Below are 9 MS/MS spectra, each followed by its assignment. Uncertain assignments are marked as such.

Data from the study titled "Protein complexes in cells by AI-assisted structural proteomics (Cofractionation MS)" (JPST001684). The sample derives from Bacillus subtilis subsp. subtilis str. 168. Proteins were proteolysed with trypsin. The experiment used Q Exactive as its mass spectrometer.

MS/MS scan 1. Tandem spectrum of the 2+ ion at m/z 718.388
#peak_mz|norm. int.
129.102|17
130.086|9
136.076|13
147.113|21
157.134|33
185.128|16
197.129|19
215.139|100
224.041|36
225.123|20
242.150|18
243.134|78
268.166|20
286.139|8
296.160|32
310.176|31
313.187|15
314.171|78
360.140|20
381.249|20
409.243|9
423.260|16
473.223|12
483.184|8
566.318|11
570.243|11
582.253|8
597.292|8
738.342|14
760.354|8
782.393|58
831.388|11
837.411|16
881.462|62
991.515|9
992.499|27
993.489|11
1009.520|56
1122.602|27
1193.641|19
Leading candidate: ELAIQVSEE[+14.0157]LYK (0.85)
Protein's organism: Bacillus subtilis
Order not fixed by the main ion series: E1-L2, S7-E8
Matched peaks: 129.102 is y1-H2O, 130.086 is y1-NH3, 136.076 is immonium Y, 147.113 is y1, 157.134 is internal-LA-CO, 185.128 is internal-LA, 215.139 is a2, 225.123 is b2-H2O, 242.150 is internal-IQ, 243.134 is b2, 296.160 is b3-H2O, 310.176 is y2, 313.187 is internal-AIQ, 314.171 is b3, 360.140 is internal-SEE[+14.0157], 409.243 is b4-H2O, 423.260 is y3, 473.223 is internal-SEE[+14.0157]L, 566.318 is y4, 782.393 is y6, 881.462 is y7, 991.515 is y8-H2O, 992.499 is y8-NH3, 1009.520 is y8, 1122.602 is y9, 1193.641 is y10

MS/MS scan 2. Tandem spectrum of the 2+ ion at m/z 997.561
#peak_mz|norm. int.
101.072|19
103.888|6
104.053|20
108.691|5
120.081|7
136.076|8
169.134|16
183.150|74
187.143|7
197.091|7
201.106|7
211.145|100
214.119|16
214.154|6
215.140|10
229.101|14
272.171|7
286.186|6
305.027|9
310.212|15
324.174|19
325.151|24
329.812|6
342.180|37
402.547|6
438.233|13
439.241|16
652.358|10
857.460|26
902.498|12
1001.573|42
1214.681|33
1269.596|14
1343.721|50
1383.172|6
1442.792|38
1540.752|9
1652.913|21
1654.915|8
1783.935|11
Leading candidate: LPMPIVENVVE[+14.0157]AFGVLPR (0.75)
Matched peaks: 104.053 is immonium M, 120.081 is immonium F, 183.150 is a2, 201.106 is internal-PM-CO, 211.145 is b2, 214.119 is internal-NV, 229.101 is internal-PM, 272.171 is y2, 310.212 is internal-PIV, 324.174 is b3-H2O, 342.180 is b3, 439.241 is b4, 652.358 is internal-PIVENV, 902.498 is y8, 1001.573 is y9, 1214.681 is y11, 1343.721 is y12, 1442.792 is y13, 1652.913 is y15, 1783.935 is y16

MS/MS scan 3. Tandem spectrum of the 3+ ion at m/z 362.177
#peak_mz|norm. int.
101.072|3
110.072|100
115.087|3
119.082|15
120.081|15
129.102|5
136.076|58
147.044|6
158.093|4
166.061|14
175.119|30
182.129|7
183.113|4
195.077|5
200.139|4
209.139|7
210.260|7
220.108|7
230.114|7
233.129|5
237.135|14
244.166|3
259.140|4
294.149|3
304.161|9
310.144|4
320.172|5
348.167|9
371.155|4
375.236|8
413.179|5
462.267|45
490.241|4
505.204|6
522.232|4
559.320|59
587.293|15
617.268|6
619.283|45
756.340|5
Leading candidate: TQVHPW[+31.9898]ER (0.90)
Protein's organism: Bacillus subtilis
Order not fixed by the main ion series: T1-Q2
Matched peaks: 101.072 is immonium Q, 110.072 is immonium H, 158.093 is y1-NH3, 175.119 is y1, 230.114 is b2, 304.161 is y2, 310.144 is y4++, 505.204 is y3-NH3, 522.232 is y3, 619.283 is y4, 756.340 is y5

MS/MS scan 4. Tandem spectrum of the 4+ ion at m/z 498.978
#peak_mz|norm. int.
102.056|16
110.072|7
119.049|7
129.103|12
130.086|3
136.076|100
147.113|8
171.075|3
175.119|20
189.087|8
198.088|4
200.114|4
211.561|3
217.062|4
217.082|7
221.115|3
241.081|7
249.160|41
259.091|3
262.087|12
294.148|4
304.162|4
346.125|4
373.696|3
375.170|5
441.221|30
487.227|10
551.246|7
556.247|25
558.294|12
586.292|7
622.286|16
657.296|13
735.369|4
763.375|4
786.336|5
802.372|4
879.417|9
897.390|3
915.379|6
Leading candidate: YISRDQVSEEETN[+0.9840]HER (0.99)
Protein's organism: Bacillus subtilis
Order not fixed by the main ion series: Y1-Q6, V7-E9
Matched peaks: 102.056 is immonium E, 110.072 is immonium H, 136.076 is immonium Y, 175.119 is y1, 189.087 is internal-SE-CO, 217.082 is internal-SE, 221.115 is y3++, 241.081 is internal-EE-H2O, 249.160 is a2, 259.091 is internal-EE, 304.162 is y2, 346.125 is internal-SEE, 441.221 is y3, 487.227 is internal-SRDQ, 556.247 is y4, 657.296 is y5, 763.375 is b6, 786.336 is y6, 915.379 is y7

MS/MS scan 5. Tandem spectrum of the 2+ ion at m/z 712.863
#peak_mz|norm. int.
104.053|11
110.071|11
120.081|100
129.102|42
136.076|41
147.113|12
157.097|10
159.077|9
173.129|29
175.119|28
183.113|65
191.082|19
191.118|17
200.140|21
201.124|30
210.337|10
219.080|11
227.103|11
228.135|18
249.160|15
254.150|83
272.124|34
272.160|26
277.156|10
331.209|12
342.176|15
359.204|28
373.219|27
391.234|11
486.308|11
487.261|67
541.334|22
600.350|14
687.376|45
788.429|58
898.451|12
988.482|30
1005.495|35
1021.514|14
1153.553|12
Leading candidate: LSAFW[+31.9898]TSLGAPSR (0.90)
Protein's organism: Bacillus subtilis
Order not fixed by the main ion series: L1-S2, F4-W5, G9-A10, P11-S12
Matched peaks: 120.081 is immonium F, 159.077 is internal-SA, 173.129 is a2, 175.119 is y1, 183.113 is b2-H2O, 201.124 is b2, 254.150 is b3-H2O, 272.160 is b3, 342.176 is y3-NH3, 359.204 is y3, 487.261 is y5, 600.350 is y6, 687.376 is y7, 788.429 is y8, 988.482 is y9-H2O, 1153.553 is y10

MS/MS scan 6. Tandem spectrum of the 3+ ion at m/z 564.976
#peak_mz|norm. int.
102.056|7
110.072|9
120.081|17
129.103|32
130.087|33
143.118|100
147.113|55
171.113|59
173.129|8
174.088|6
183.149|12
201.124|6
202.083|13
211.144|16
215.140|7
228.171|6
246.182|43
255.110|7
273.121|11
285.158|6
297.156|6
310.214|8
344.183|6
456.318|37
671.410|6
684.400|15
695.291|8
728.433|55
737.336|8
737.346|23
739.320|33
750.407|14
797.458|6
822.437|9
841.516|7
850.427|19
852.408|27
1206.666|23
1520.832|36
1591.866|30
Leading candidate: VANSITELIGNTPIVK with an aluminium ion in place of three protons (+23.958 Da); the site is not settled (0.90)
Protein's organism: Bacillus subtilis
Matched peaks: 129.103 is y1-H2O, 130.087 is y1-NH3, 143.118 is a2, 147.113 is y1, 171.113 is b2, 173.129 is internal-SI-CO, 174.088 is internal-NS-CO, 183.149 is internal-PI-CO, 201.124 is internal-SI, 202.083 is internal-NS, 211.144 is internal-PI, 215.140 is internal-IT, 228.171 is y2-H2O, 246.182 is y2, 255.110 is internal-ANS-H2O, 273.121 is internal-ANS, 285.158 is b3, 310.214 is internal-PIV, 456.318 is y4, 671.410 is y6, 728.433 is y7, 739.320 is b7, 841.516 is y8, 852.408 is b8

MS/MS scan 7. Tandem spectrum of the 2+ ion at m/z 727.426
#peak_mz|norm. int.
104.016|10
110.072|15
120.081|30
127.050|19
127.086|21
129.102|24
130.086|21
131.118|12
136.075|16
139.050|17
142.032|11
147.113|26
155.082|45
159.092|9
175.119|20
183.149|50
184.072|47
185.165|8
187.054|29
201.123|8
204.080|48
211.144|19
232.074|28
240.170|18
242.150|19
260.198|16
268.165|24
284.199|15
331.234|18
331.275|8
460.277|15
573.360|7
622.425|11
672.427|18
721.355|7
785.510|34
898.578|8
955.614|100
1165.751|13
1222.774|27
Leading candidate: GC[+71.0371]GPIGLLVIEALK (0.90)
Protein's organism: Bacillus subtilis
Matched peaks: 127.086 is internal-GP-CO, 129.102 is y1-H2O, 130.086 is y1-NH3, 147.113 is y1, 155.082 is internal-GP, 183.149 is internal-PI-CO, 204.080 is a2, 211.144 is internal-PI, 232.074 is b2, 260.198 is y2, 268.165 is internal-GPI, 331.234 is y3, 460.277 is y4, 573.360 is y5, 672.427 is y6, 785.510 is y7, 955.614 is y9, 1165.751 is y11, 1222.774 is y12

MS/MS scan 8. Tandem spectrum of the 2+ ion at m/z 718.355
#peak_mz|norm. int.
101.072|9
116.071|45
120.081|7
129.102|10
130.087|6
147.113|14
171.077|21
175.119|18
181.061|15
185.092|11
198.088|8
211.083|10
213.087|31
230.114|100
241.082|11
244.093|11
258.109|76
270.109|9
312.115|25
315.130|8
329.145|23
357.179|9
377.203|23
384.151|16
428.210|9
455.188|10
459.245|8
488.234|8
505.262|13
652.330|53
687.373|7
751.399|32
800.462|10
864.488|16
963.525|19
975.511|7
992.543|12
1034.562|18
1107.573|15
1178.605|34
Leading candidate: NE[+14.0157]ADQLVFQTEK (0.90)
Protein's organism: Bacillus subtilis
Order not fixed by the main ion series: N1-E2, T10-E11
Matched peaks: 101.072 is immonium Q, 120.081 is immonium F, 129.102 is y1-H2O, 130.087 is y1-NH3, 147.113 is y1, 230.114 is a2, 241.082 is b2-NH3, 244.093 is internal-DQ, 258.109 is b2, 315.130 is internal-ADQ, 329.145 is b3, 357.179 is internal-DQL, 377.203 is y3, 488.234 is y4-NH3, 505.262 is y4, 652.330 is y5, 751.399 is y6, 864.488 is y7, 975.511 is y8-NH3, 992.543 is y8, 1107.573 is y9, 1178.605 is y10

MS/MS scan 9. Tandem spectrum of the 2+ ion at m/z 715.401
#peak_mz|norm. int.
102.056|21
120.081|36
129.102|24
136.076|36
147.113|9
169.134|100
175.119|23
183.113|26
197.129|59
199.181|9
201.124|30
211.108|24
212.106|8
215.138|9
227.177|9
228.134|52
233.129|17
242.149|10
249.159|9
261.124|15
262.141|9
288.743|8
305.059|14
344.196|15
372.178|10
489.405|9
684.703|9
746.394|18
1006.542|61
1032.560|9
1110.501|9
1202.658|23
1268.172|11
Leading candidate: none found